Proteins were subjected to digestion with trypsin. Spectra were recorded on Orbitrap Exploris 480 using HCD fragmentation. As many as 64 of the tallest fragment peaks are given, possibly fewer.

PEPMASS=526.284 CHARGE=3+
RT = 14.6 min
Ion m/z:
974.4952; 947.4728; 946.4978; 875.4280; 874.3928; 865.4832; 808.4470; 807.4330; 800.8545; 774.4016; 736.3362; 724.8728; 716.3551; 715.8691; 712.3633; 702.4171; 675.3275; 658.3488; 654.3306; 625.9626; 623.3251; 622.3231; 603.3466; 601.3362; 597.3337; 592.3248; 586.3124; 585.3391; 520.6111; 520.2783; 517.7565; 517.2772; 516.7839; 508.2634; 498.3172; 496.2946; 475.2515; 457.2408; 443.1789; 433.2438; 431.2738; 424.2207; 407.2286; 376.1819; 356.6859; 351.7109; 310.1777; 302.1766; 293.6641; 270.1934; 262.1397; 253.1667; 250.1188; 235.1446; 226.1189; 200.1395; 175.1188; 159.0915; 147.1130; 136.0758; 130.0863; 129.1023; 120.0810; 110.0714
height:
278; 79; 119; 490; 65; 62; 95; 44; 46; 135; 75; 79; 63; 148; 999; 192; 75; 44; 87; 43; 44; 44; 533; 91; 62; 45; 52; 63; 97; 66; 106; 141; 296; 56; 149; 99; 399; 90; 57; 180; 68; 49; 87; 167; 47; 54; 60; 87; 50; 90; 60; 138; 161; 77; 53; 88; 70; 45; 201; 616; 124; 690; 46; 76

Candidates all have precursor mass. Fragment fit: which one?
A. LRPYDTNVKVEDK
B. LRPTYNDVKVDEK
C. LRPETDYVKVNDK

Pick C, LRPETDYVKVNDK. b and y ions matched: 6 for A, 5 for B and 21 for C.

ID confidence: very strong
What each peak is:
y1-H2O: 129.1023
y1-NH3: 130.0863
immonium Y: 136.0758
y1: 147.1130
b3-H2O++: 175.1188
b2-NH3: 253.1667
y2: 262.1397
b2: 270.1934
y5-NH3++: 293.6641
y5++: 302.1766
y6++: 351.7109
b6++: 356.6859
y3: 376.1819
y7++: 433.2438
int PETD: 443.1789
y4-H2O: 457.2408
y4: 475.2515
b4: 496.2946
precursor-H2O+++: 520.2783
precursor-NH3+++: 520.6111
y5-H2O: 585.3391
b10-H2O++: 592.3248
b5: 597.3337
b10++: 601.3362
y5: 603.3466
y11++: 654.3306
b11++: 658.3488
y6: 702.4171
b6: 712.3633
b12++: 715.8691
y7: 865.4832
b7: 875.4280
a8: 946.4978
b8: 974.4952